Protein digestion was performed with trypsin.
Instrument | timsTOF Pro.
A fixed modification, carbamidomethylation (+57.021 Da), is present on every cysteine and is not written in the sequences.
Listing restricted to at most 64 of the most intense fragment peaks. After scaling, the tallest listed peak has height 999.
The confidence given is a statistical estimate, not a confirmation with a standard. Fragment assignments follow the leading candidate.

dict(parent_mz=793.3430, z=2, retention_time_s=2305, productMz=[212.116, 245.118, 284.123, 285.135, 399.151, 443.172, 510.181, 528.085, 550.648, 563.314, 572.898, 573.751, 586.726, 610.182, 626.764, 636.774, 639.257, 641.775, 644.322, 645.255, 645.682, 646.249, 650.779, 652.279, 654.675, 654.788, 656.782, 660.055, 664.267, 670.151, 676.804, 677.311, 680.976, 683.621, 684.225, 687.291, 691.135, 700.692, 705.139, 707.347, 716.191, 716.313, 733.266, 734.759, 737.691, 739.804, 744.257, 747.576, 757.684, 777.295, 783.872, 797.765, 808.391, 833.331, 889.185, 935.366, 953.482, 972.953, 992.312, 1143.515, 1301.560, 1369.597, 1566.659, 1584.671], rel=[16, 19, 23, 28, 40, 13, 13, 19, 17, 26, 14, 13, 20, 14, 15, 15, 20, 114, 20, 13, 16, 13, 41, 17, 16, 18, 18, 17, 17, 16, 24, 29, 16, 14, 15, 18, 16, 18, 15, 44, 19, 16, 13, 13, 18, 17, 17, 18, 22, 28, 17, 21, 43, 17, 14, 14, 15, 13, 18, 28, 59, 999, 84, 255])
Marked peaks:
m/z 284.123: int(PEG)
m/z 399.151: int(PEGD)
m/z 443.172: b4
m/z 636.774: y11++
m/z 707.347: y6
m/z 808.391: y7
m/z 1143.515: y10
m/z 1369.597: y12
Peptide candidates: {"SEPEGDYTGWTTSR": "90%"}
Elemental formula: C67H96N18O27; Theoretical neutral mass: 1584.6692 Da; Precursor error: +1.4 ppm; Share of listed intensity explained: 45%; Backbone bonds with an ion: 5 of 13; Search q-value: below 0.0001